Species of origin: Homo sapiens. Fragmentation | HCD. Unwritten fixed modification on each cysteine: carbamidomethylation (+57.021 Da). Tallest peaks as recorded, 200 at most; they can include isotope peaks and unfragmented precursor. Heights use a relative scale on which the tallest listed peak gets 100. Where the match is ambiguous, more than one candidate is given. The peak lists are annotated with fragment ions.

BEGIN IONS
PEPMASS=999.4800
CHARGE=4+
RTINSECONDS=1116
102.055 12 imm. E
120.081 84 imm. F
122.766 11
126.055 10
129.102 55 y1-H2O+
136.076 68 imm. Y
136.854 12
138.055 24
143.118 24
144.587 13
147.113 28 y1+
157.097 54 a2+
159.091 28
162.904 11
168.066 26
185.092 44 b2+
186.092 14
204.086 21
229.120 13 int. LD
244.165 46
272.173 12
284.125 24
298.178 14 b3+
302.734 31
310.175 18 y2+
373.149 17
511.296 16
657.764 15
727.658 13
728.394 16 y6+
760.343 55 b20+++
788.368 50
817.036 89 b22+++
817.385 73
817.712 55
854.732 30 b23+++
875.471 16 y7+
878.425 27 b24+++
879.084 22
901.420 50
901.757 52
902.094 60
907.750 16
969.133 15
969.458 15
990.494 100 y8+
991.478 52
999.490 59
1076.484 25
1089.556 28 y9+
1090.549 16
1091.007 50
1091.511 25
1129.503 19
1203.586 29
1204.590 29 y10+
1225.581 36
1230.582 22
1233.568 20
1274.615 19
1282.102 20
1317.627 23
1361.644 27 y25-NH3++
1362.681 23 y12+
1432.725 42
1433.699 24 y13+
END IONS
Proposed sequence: SPLDEENLTQENQDRGTHVDLGLASAN[Deamidated]VDFAFSLYK
Estimated confidence: 25%
Also possible: SPLDEENLTQEN[Deamidated]QDRGTHVDLGLASANVDFAFSLYK - 20%; SPLDEEN[Deamidated]LTQENQDRGTHVDLGLASANVDFAFSLYK - 20%; SPLDEENLTQ[Deamidated]ENQDRGTHVDLGLASANVDFAFSLYK - 10%; something else - 25%
Localization is not certain.